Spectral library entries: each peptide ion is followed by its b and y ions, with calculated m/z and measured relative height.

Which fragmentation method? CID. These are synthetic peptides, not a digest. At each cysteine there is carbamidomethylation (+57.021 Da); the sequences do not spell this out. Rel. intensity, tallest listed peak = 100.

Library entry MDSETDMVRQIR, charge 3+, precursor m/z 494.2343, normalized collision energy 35
175.119 1 (y1+)
247.075 14 (b2+)
286.685 1 (y4++)
288.203 2 (y2+)
334.107 2 (b3+)
336.219 1 (y5++)
401.739 6 (y6++)
416.262 1 (y3+)
459.253 5 (y7++)
463.149 3 (b4+)
509.777 18 (y8++)
533.221 1 (b9++)
564.197 1 (b5+)
572.363 1 (y4+)
574.298 6 (y9++)
597.250 1 (b10++)
617.814 100 (y10++)
653.792 1 (b11++)
671.431 1 (y5+)
675.328 84 (y11++)
679.224 1 (b6+)
802.472 1 (y6+)
810.264 1 (b7+)
909.333 1 (b8+)
1193.493 1 (b10+)

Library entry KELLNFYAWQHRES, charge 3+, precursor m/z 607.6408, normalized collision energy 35
186.118 1 (b3++)
196.100 1 (y3++)
235.092 1 (y2+)
258.145 2 (b2+)
264.630 3 (y4++)
328.659 1 (y5++)
371.229 2 (b3+)
373.216 1 (b6++)
391.194 9 (y3+)
421.699 8 (y6++)
454.747 1 (b7++)
457.217 5 (y7++)
484.313 2 (b4+)
490.266 1 (b8++)
528.253 25 (y4+)
538.749 5 (y8++)
583.306 2 (b9++)
598.356 4 (b5+)
612.283 1 (y9++)
647.335 1 (b10++)
656.311 19 (y5+)
669.305 13 (y10++)
715.864 2 (b11++)
725.847 18 (y11++)
745.424 8 (b6+)
782.389 59 (y12++)
793.915 7 (b12++)
842.390 15 (y6+)
846.910 100 (y13++)
858.436 1 (b13++)
908.488 5 (b7+)
913.427 13 (y7+)
979.525 11 (b8+)
1076.491 3 (y8+)
1165.604 2 (b9+)
1223.559 1 (y9+)
1293.663 1 (b10+)
1337.602 1 (y10+)
1450.686 1 (y11+)

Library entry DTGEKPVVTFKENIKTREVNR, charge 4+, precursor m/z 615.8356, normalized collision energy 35
175.119 3 (y1+)
217.082 7 (b2+)
225.130 1 (y5+++)
259.140 2 (y4++)
266.124 1 (b5++)
274.103 2 (b3+)
289.162 1 (y2+)
339.205 1 (y8+++)
364.185 1 (b7++)
377.219 1 (y9+++)
387.714 3 (y6++)
388.230 6 (y3+)
401.552 2 (b11+++)
403.146 7 (b4+)
420.234 3 (y10+++)
451.762 9 (y7++)
462.932 7 (y11+++)
464.243 4 (b9++)
482.581 4 (b13+++)
508.304 8 (y8++)
511.955 19 (y12+++)
517.273 10 (y4+)
531.241 5 (b5+)
537.777 8 (b10++)
545.637 27 (y13+++)
562.974 28 (b15+++)
565.325 38 (y9++)
601.824 38 (b11++)
628.294 6 (b6+)
629.847 61 (y10++)
644.034 50 (y16+++)
648.690 8 (b17+++)
666.346 12 (b12++)
673.374 86 (y5+)
686.732 23 (y17+++)
691.704 11 (b18+++)
693.894 59 (y11++)
723.367 8 (b13++)
727.362 12 (b7+)
729.746 11 (y18+++)
748.753 100 (y19+++)
762.741 38 (b20+++)
767.428 22 (y12++)
774.422 11 (y6+)
779.909 5 (b14++)
817.952 32 (y13++)
826.430 11 (b8+)
843.957 4 (b15++)
867.487 12 (y14++)
894.481 1 (b16++)
902.517 6 (y7+)
917.021 4 (y15++)
927.478 7 (b9+)
965.547 26 (y16++)
972.531 2 (b17++)
1015.601 2 (y8+)
1029.595 2 (y17++)
1037.052 1 (b18++)
1074.547 5 (b10+)
1086.587 1 (b19++)
1122.627 1 (y19++)
1129.644 1 (y9+)
1143.608 1 (b20++)

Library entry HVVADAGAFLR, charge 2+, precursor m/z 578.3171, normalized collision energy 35
175.119 1 (y1+)
237.135 35 (b2+)
282.169 1 (y5++)
288.203 1 (y2+)
297.156 1 (b6++)
336.203 6 (b3+)
361.185 1 (b8++)
375.201 3 (y7++)
407.240 4 (b4+)
434.719 1 (b9++)
435.271 2 (y3+)
460.253 1 (y9++)
491.261 1 (b10++)
506.309 2 (y4+)
509.788 1 (y10++)
522.267 10 (b5+)
563.330 6 (y5+)
593.304 2 (b6+)
634.367 19 (y6+)
650.326 1 (b7+)
721.363 2 (b8+)
749.394 10 (y7+)
820.431 26 (y8+)
868.431 1 (b9+)
919.500 100 (y9+)
981.515 2 (b10+)
1018.568 11 (y10+)

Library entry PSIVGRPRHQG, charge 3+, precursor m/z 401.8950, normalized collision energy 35
171.082 1 (y3++)
185.092 5 (b2+)
204.098 1 (y2+)
249.133 1 (y4++)
297.659 1 (y5++)
298.176 1 (b3+)
305.687 100 (b6++)
341.157 1 (y3+)
375.710 1 (y6++)
397.245 1 (b4+)
404.220 1 (y7++)
432.264 1 (b8++)
453.754 16 (y8++)
454.266 7 (b5+)
497.258 1 (y4+)
500.794 1 (b9++)
510.297 37 (y9++)
553.812 89 (y10++)
564.823 1 (b10++)
594.311 2 (y5+)
610.367 1 (b6+)
707.420 1 (b7+)
750.412 1 (y6+)
807.433 1 (y7+)
863.521 1 (b8+)
906.502 1 (y8+)

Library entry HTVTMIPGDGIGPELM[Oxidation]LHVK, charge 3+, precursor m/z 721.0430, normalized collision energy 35
220.119 1 (b4++)
239.114 4 (b2+)
246.181 7 (y2+)
322.183 1 (y5++)
338.182 1 (b3+)
342.181 2 (b6++)
383.240 6 (y3+)
419.218 1 (b8++)
439.230 5 (b4+)
443.247 4 (y7++)
476.731 5 (b9++)
491.773 13 (y8++)
496.324 22 (y4+)
505.242 4 (b10++)
520.284 50 (y9++)
561.784 4 (b11++)
570.270 21 (b5+)
590.295 14 (b12++)
605.337 9 (y11++)
638.821 8 (b13++)
643.360 16 (y5+)
662.850 20 (y12++)
683.354 61 (b6+)
691.361 19 (y13++)
703.343 100 (b14++)
739.887 40 (y14++)
756.444 11 (y6+)
780.407 6 (b7+)
796.429 31 (y15++)
833.402 25 (b16++)
837.429 11 (b8+)
885.486 11 (y7+)
889.944 8 (b17++)
912.473 10 (y17++)
952.456 16 (b9+)
958.474 14 (b18++)
962.008 21 (y18++)
982.539 23 (y8+)
1009.477 13 (b10+)
1012.531 13 (y19++)
1039.560 29 (y9+)
1122.561 8 (b11+)
1152.645 5 (y10+)
1179.583 7 (b12+)
1209.666 1 (y11+)
1276.635 2 (b13+)
1324.693 1 (y12+)
1381.714 2 (y13+)
1405.678 1 (b14+)
1478.767 1 (y14+)

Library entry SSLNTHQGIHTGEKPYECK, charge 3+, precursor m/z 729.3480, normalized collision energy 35
288.155 4 (b3+)
300.128 13 (y4++)
307.143 43 (y2+)
348.655 1 (y5++)
402.198 16 (b4+)
413.196 3 (b8++)
436.186 15 (y3+)
477.223 1 (y7++)
503.246 22 (b5+)
505.734 5 (y8++)
538.268 19 (b10++)
556.258 31 (y9++)
588.791 15 (b11++)
599.249 18 (y4+)
617.302 6 (b12++)
624.788 28 (y10++)
640.305 26 (b6+)
681.823 33 (b13++)
696.302 96 (y5+)
709.840 66 (y12++)
768.363 18 (b7+)
773.870 25 (y13++)
824.397 23 (y6+)
825.385 19 (b8+)
842.399 98 (y14++)
892.923 68 (y15++)
938.469 31 (b9+)
940.450 100 (b17++)
949.944 73 (y16++)
953.440 5 (y7+)
1010.461 32 (y8+)
1020.466 33 (b18++)
1050.002 3 (y18++)
1075.528 11 (b10+)
1111.509 22 (y9+)
1176.576 4 (b11+)
1233.597 2 (b12+)
1248.568 4 (y10+)
1361.652 4 (y11+)
1362.640 6 (b13+)
1418.673 4 (y12+)

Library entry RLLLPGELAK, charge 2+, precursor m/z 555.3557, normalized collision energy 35
218.150 14 (y2+)
270.192 1 (b2+)
297.210 1 (b5++)
307.679 1 (y6++)
325.721 1 (b6++)
331.234 25 (y3+)
364.221 1 (y7++)
383.277 6 (b3+)
390.242 10 (b7++)
446.784 8 (b8++)
460.277 2 (y4+)
482.303 4 (b9++)
496.361 63 (b4+)
517.298 3 (y5+)
593.413 2 (b5+)
614.351 36 (y6+)
650.435 6 (b6+)
727.435 4 (y7+)
779.477 100 (b7+)
840.519 4 (y8+)
892.561 57 (b8+)
953.603 9 (y9+)
963.599 79 (b9+)

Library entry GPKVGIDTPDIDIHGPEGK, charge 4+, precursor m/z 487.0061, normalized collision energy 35
142.092 1 (b3++)
147.113 1 (y1+)
155.081 1 (b2+)
167.092 1 (y3++)
204.134 12 (y2+)
208.775 1 (y6+++)
220.137 1 (b5++)
244.129 1 (y5++)
246.470 1 (y7+++)
276.679 4 (b6++)
283.176 4 (b3+)
284.812 1 (y8+++)
312.659 5 (y6++)
322.507 1 (y9+++)
333.177 1 (y3+)
334.192 10 (b7++)
360.849 1 (y10+++)
369.201 100 (y7++)
382.245 2 (b4+)
384.716 35 (b8++)
393.200 77 (y11+++)
426.882 24 (y12+++)
430.230 3 (y4+)
433.243 2 (b9++)
439.266 6 (b5+)
465.225 7 (y13+++)
483.256 1 (y9++)
486.924 2 (b14+++)
487.251 2 (y5+)
490.756 1 (b10++)
502.919 1 (y14+++)
521.927 1 (y15+++)
538.282 2 (b16+++)
540.770 13 (y10++)
547.298 1 (b11++)
552.350 15 (b6+)
581.297 5 (b17+++)
589.296 65 (y11++)
597.648 6 (y17+++)
600.304 3 (b18+++)
604.812 7 (b12++)
624.310 4 (y6+)
629.999 1 (y18+++)
639.820 15 (y12++)
661.354 1 (b13++)
667.377 7 (b7+)
697.333 11 (y13++)
737.394 1 (y7+)
753.875 1 (y14++)
758.394 1 (b15++)
768.425 15 (b8+)
782.386 1 (y15++)
806.920 1 (b16++)
852.421 1 (y8+)
865.478 1 (b9+)
871.441 1 (b17++)
944.494 1 (y18++)
965.505 1 (y9+)
1080.532 1 (y10+)
1177.585 1 (y11+)

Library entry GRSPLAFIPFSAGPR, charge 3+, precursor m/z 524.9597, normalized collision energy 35
151.085 1 (b3++)
165.100 1 (y3++)
175.119 1 (y1+)
199.611 1 (b4++)
200.619 1 (y4++)
214.130 1 (b2+)
244.135 1 (y5++)
256.153 1 (b5++)
272.172 1 (y2+)
291.672 1 (b6++)
301.162 1 (b3+)
329.193 4 (y3+)
365.206 5 (b7++)
366.195 47 (y7++)
398.215 1 (b4+)
400.230 2 (y4+)
421.748 100 (b8++)
470.274 3 (b9++)
487.262 2 (y5+)
496.272 2 (y9++)
511.299 1 (b5+)
531.790 1 (y10++)
543.808 2 (b10++)
582.336 1 (b6+)
587.324 3 (b11++)
588.332 2 (y11++)
622.843 6 (b12++)
634.331 1 (y6+)
636.859 1 (y12++)
651.354 2 (b13++)
699.880 2 (b14++)
729.404 9 (b7+)
731.383 54 (y7+)
758.425 1 (y14++)
842.488 17 (b8+)
844.468 2 (y8+)
939.541 1 (b9+)
991.536 1 (y9+)
1086.609 1 (b10+)

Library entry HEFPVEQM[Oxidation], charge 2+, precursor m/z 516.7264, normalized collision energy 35
166.053 24 (y1+)
256.119 1 (b4++)
267.109 6 (b2+)
294.112 45 (y2+)
305.653 1 (b5++)
370.174 5 (b6++)
414.177 57 (b3+)
423.154 32 (y3+)
434.203 5 (b7++)
511.230 1 (b4+)
522.223 1 (y4+)
610.298 96 (b5+)
619.276 48 (y5+)
739.341 100 (b6+)
766.344 4 (y6+)
867.400 78 (b7+)
895.387 1 (y7+)

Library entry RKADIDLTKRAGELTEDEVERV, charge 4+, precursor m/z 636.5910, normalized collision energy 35
195.455 1 (b5+++)
202.119 1 (y3++)
236.137 1 (b4++)
251.653 2 (y4++)
274.187 13 (y2+)
285.203 1 (b2+)
292.679 2 (b5++)
305.175 1 (b8+++)
316.174 1 (y5++)
350.193 10 (b6++)
356.240 5 (b3+)
403.230 46 (y3+)
406.735 6 (b7++)
438.209 2 (y7++)
442.593 3 (b12+++)
457.259 7 (b8++)
471.267 49 (b4+)
485.607 21 (b13+++)
488.733 5 (y8++)
502.298 68 (y4+)
521.306 3 (b9++)
523.302 23 (b14+++)
544.285 4 (y14+++)
545.275 13 (y9++)
556.985 43 (b15+++)
577.967 15 (y15+++)
584.352 20 (b5+)
599.357 14 (b10++)
599.999 100 (b16+++)
609.796 42 (y10++)
615.662 79 (y16+++)
631.341 10 (y5+)
654.004 6 (y17+++)
663.386 7 (b12++)
673.825 4 (y12++)
681.355 53 (b18+++)
691.699 80 (y18+++)
699.378 61 (b6+)
714.378 26 (b19+++)
727.907 34 (b13++)
730.041 3 (y19+++)
746.368 96 (y6+)
751.876 10 (y13++)
753.720 5 (y20+++)
757.392 15 (b20+++)
784.449 63 (b14++)
796.419 4 (y21+++)
809.426 13 (b21+++)
812.462 13 (b7+)
815.923 19 (y14++)
834.973 24 (b15++)
866.447 26 (y15++)
875.411 43 (y7+)
899.495 33 (b16++)
913.510 9 (b8+)
922.989 7 (y16++)
957.008 9 (b17++)
976.458 17 (y8+)
980.503 5 (y17++)
1021.529 12 (b18++)
1037.045 1 (y18++)
1041.605 2 (b9+)
1089.542 2 (y9+)
1094.558 1 (y19++)
1135.585 1 (b20++)
1268.743 1 (b11+)
1275.606 1 (y11+)
1346.643 1 (y12+)

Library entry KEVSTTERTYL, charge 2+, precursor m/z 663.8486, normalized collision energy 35
258.145 6 (b2+)
273.150 1 (b5++)
295.165 3 (y2+)
341.182 1 (y5++)
357.213 26 (b3+)
388.195 1 (b7++)
396.213 1 (y3+)
442.230 1 (y7++)
444.245 5 (b4+)
466.246 5 (b8++)
535.280 7 (y9++)
545.293 4 (b5+)
552.314 15 (y4+)
598.301 100 (b10++)
599.801 6 (y10++)
646.341 69 (b6+)
681.357 11 (y5+)
775.383 9 (b7+)
782.404 23 (y6+)
883.452 23 (y7+)
931.484 5 (b8+)
970.484 63 (y8+)
1032.532 5 (b9+)
1069.552 76 (y9+)
1195.595 2 (b10+)
1198.595 49 (y10+)

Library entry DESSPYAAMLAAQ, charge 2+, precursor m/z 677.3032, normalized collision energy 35
218.114 9 (y2+)
245.077 6 (b2+)
289.151 9 (y3+)
332.109 3 (b3+)
402.235 38 (y4+)
419.141 7 (b4+)
516.194 4 (b5+)
533.275 99 (y5+)
604.312 97 (y6+)
679.257 1 (b6+)
750.294 47 (b7+)
821.331 100 (b8+)
838.413 5 (y8+)
935.466 38 (y9+)
952.372 52 (b9+)
1022.498 6 (y10+)
1065.456 23 (b10+)
1109.530 7 (y11+)
1136.493 20 (b11+)
1207.530 39 (b12+)
1238.572 1 (y12+)